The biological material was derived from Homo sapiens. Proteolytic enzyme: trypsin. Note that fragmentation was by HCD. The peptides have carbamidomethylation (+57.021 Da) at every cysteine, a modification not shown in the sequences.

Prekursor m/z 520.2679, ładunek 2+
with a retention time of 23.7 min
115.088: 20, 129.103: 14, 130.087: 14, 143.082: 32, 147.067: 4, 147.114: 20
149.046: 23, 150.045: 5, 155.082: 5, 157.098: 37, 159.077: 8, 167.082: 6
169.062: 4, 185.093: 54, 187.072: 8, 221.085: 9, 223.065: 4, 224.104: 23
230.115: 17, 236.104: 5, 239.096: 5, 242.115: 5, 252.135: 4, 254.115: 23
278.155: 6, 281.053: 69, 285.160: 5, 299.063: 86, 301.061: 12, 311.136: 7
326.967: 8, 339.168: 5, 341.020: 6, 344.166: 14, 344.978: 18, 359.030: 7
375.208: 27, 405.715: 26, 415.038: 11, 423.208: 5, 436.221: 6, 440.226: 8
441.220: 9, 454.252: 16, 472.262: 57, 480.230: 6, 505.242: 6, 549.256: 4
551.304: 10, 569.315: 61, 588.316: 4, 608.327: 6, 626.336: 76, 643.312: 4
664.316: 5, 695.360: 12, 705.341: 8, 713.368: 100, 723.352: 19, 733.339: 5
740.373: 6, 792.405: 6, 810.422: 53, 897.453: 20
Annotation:
147.114,y1 +K
278.155,y2 +M
375.208,y3 +P
472.262,y4 +P
569.315,y5 +P
285.160,y5 2+
626.336,y6 +G
713.368,y7 +S
810.422,y8 +P
405.715,y8 2+
897.453,y9 +S
143.082,b2 +AA
230.115,b3 +S
129.103,y1-H2O
130.087,y1-NH3
454.252,y4-H2O
695.360,y7-H2O
792.405,y8-H2O
440.226,y9-H2O 2+
115.088,a2
155.082,int GP
157.098,int SP-CO
159.077,int AS
167.082,int SP-H2O
185.093,int SP
224.104,int PSG-H2O
242.115,int PSG
252.135,int GPP
339.168,int PSGP
423.208,int PPPM
436.221,int PSGPP
Candidate: AASPSGPPPMK, high, 99%
PTMs: none; Chemical formula: C45H74N12O14S; Bonds covered: 9 of 10; Measured neutral mass: 1038.521 Da; Residues the ladder does not order: none